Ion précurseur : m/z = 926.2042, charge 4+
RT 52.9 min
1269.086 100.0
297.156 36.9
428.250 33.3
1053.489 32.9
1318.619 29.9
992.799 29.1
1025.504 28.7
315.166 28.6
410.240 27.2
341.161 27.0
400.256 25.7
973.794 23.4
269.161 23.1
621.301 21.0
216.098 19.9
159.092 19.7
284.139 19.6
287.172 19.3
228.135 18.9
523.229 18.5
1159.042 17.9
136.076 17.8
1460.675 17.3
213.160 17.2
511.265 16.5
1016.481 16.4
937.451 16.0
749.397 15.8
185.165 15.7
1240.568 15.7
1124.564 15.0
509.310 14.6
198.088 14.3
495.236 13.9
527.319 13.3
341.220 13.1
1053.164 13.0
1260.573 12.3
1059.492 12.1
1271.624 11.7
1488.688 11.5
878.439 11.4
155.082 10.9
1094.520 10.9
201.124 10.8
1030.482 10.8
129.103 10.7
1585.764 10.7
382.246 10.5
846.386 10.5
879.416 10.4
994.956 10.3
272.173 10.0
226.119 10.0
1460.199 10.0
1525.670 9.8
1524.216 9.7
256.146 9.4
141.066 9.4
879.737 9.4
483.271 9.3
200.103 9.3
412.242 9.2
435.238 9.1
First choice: AGSVLVQAGPWVGYEQAN[Deamidated]C[Carbamidomethyl]KGEQFVFEKGEYPR - near certain
PTMs: deamidation on N18 and carbamidomethylation on C19 | Molecular formula: C167H245N43O51S | Precursor error: +6.9 ppm | Explained intensity: 80% | Backbone bonds with an ion: 24 of 32 | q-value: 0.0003 | Protein: Beta-crystallin B2 (CRYBB2, P43320) | Observed mass: 3700.788 Da
Ions assigned:
1269.086 100.0 <y21(2+)>
297.156 36.9 <b4-H2O>
428.250 33.3 <b5>
1053.489 32.9 <unassigned>
1318.619 29.9 <y22(2+)>
992.799 29.1 <y25(3+)>
1025.504 28.7 <y8>
315.166 28.6 <b4>
410.240 27.2 <b5-H2O>
341.161 27.0 <int. GPW>
400.256 25.7 <a5>
973.794 23.4 <y24(3+)>
269.161 23.1 <unassigned>
621.301 21.0 <y5>
216.098 19.9 <b3>
159.092 19.7 <imm. W>
284.139 19.6 <int. PW>
287.172 19.3 <a4>
228.135 18.9 <int. VQ>
523.229 18.5 <unassigned>
1159.042 17.9 <y19(2+)>
136.076 17.8 <imm. Y>
1460.675 17.3 <unassigned>
213.160 17.2 <int. VL>
511.265 16.5 <unassigned>
1016.481 16.4 <y26(3+)>
937.451 16.0 <y15(2+)>
749.397 15.8 <y6>
185.165 15.7 <int. VL-CO>
1240.568 15.7 <y20(2+)>
1124.564 15.0 <y9>
509.310 14.6 <b6-H2O>
198.088 14.3 <b3-H2O>
495.236 13.9 <unassigned>
527.319 13.3 <b6>
341.220 13.1 <int. LVQ>
1053.164 13.0 <unassigned>
1260.573 12.3 <y21-NH3(2+)>
1059.492 12.1 <unassigned>
1271.624 11.7 <y10>
1488.688 11.5 <y25(2+)>
878.439 11.4 <y7>
155.082 10.9 <int. GP>
1094.520 10.9 <y18(2+)>
201.124 10.8 <unassigned>
1030.482 10.8 <y17(2+)>
129.103 10.7 <unassigned>
1585.764 10.7 <y13>
382.246 10.5 <unassigned>
846.386 10.5 <y21(3+)>
879.416 10.4 <y22(3+)>
994.956 10.3 <y16(2+)>
272.173 10.0 <y2>
226.119 10.0 <int. AGP>
1460.199 10.0 <y24(2+)>
1525.670 9.8 <unassigned>
1524.216 9.7 <y26(2+)>
256.146 9.4 <int. PW-CO>
141.066 9.4 <unassigned>
879.737 9.4 <unassigned>
483.271 9.3 <unassigned>
200.103 9.3 <int. QA>
412.242 9.2 <unassigned>
435.238 9.1 <y3>

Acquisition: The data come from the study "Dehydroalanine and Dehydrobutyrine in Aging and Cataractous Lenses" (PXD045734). The sample comes from Homo sapiens. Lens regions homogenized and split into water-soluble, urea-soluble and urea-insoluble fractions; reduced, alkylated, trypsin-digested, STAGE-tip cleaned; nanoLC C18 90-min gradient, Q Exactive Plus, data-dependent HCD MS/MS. Recorded for this sample: material: lens fiber cells; extract: urea-insoluble fraction; lens region: inner nucleus. Protease used: trypsin. The fragmentation method was HCD.